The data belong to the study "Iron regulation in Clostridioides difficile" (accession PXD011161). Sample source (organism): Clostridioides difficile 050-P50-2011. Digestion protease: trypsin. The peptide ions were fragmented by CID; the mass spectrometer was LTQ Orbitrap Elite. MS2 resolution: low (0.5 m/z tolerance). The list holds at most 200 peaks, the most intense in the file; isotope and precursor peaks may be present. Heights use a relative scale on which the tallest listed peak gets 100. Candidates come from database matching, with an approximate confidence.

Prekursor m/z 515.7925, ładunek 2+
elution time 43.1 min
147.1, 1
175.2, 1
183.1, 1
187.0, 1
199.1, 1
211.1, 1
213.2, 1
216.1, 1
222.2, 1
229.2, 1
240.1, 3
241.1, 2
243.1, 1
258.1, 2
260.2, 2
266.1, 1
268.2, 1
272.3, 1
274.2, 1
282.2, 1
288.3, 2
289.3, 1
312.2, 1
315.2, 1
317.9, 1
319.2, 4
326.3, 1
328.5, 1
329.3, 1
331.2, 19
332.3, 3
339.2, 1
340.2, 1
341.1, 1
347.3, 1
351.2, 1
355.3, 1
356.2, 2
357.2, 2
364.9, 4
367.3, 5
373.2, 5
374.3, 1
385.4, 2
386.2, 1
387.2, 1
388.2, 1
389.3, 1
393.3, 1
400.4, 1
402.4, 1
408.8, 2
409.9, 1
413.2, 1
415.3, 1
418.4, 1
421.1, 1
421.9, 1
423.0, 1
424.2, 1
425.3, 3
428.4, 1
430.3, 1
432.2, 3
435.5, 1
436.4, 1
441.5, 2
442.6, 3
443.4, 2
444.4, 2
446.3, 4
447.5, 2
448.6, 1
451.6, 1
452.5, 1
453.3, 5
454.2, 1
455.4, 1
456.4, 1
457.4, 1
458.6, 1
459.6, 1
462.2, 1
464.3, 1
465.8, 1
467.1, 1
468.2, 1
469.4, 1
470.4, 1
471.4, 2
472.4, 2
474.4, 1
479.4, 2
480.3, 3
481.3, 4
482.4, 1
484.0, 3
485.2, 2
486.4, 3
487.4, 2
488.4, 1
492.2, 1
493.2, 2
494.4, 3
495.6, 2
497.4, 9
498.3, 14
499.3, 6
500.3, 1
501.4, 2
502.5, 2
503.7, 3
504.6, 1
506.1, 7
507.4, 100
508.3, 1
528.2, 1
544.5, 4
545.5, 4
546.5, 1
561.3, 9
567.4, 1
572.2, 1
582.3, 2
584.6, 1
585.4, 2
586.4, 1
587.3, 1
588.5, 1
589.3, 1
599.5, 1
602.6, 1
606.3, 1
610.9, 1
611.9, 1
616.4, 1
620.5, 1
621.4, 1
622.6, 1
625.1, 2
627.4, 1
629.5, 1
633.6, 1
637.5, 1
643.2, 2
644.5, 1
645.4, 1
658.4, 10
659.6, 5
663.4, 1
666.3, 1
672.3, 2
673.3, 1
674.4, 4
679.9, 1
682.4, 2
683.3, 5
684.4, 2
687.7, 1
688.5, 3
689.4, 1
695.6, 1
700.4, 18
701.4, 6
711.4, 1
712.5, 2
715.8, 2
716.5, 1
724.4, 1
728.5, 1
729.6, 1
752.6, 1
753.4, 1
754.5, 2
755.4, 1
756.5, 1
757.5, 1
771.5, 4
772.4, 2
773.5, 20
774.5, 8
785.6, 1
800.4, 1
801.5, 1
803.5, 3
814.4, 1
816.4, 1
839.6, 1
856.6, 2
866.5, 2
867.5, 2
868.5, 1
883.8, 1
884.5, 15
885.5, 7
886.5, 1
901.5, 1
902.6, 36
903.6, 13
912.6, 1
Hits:
  KEDLVDALK 0.99
Modifications: none; Mass error: -0.2 ppm; Cleavages seen: 8 of 8; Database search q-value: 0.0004; Measured neutral mass: 1029.570 Da; Order taken from the database: none
Fragment annotation:
- 260.2: y2+ +LK
- 331.2: y3+ +A
- 446.3: y4+ +D
- 658.4: y6+ +LV
- 773.5: y7+ +D
- 902.6: y8+ +E
- 258.1: b2+ +KE
- 373.2: b3+ +D
- 486.4: b4+ +L
- 585.4: b5+ +V
- 700.4: b6+ +D
- 771.5: b7+ +A
- 884.5: b8+ +L
- 240.1: b2-H2O+
- 683.3: b6-NH3+
- 754.5: b7-NH3+
- 374.3: b3+ isotope
- 659.6: y6+ isotope
- 684.4: b6-NH3+ isotope
- 701.4: b6+ isotope
- 755.4: b7-NH3+ isotope
- 772.4: b7+ isotope
- 774.5: y7+ isotope
- 903.6: y8+ isotope